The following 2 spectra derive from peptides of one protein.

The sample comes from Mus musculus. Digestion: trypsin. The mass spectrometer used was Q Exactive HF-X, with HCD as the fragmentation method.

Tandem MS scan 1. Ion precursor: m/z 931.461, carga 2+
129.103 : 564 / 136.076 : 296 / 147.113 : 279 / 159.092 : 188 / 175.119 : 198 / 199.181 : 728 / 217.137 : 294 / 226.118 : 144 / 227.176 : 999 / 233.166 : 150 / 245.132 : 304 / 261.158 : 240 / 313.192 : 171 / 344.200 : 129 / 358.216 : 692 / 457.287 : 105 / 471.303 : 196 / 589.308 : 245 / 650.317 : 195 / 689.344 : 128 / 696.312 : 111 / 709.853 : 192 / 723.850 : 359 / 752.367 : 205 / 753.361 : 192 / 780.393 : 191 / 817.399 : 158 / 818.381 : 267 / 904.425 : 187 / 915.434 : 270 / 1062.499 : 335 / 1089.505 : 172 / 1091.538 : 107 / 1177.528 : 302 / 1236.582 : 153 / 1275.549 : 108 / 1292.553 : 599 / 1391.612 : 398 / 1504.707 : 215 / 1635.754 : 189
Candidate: LIMLVDDFYYGRDGGK (99%)
Labelled peaks:
| m/z | ion |
|---|---|
| 227.176 | b2 |
| 199.181 | a2 |
| 358.216 | b3 |
| 1292.553 | y11 |
| 129.103 | y1-H2O |
| 1391.612 | y12 |
| 1062.499 | y9 |
| 245.132 | int(IM) |
| 1177.528 | y10 |
| 136.076 | imm Y |
| 217.137 | int(IM-CO) |
| 147.113 | y1 |
| 915.434 | y8 |
| 818.381 | y14²⁺ |
| 589.308 | y6 |
| 261.158 | y3 |
| 1504.707 | y13 |
| 752.367 | y7 |
| 471.303 | b4 |
| 1635.754 | y14 |
| 344.200 | int(MLV) |
| 696.312 | y12²⁺ |
| 457.287 | int(IMLV) |
Likely interfering peptide: SGAFGHLFRPDNFIFGQSGAGNNWAK, charge 3, m/z 932.45; its peaks: b8 817.399, y9 904.425, y11 1089.505, y12 1236.582

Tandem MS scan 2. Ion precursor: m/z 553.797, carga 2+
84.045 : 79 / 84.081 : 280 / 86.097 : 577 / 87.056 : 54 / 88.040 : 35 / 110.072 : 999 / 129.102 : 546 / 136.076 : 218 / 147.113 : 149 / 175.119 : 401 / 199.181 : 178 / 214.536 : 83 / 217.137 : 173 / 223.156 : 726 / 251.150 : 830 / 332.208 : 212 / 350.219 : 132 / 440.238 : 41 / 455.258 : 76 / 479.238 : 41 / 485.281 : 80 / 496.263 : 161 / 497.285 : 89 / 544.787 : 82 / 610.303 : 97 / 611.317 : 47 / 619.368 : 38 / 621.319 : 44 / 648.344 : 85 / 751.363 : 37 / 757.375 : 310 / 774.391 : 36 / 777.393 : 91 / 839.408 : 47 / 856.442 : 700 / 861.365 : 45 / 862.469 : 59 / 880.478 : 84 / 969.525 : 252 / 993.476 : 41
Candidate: HLVFNPSHR (99%)
Labelled peaks:
| m/z | ion |
|---|---|
| 110.072 | imm H |
| 251.150 | b2 |
| 223.156 | a2 |
| 856.442 | y7 |
| 86.097 | imm L/I |
| 175.119 | y1 |
| 757.375 | y6 |
| 969.525 | y8 |
| 332.208 | b3-H2O |
| 496.263 | y4 |
| 350.219 | b3 |
| 610.303 | y5 |
| 497.285 | b4 |
| 544.787 | precursor-H2O²⁺ |
| 87.056 | imm N |
| 839.408 | y7-NH3 |
| 479.238 | y4-NH3 |

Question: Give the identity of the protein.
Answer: Pogo transposable element with ZNF domain (Pogz, Q8BZH4).

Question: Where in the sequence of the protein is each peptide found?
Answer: LIMLVDDFYYGRDGGK (462-477), HLVFNPSHR (829-837).

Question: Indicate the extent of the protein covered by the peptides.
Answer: Sequence coverage: 25/1409 residues, 2%.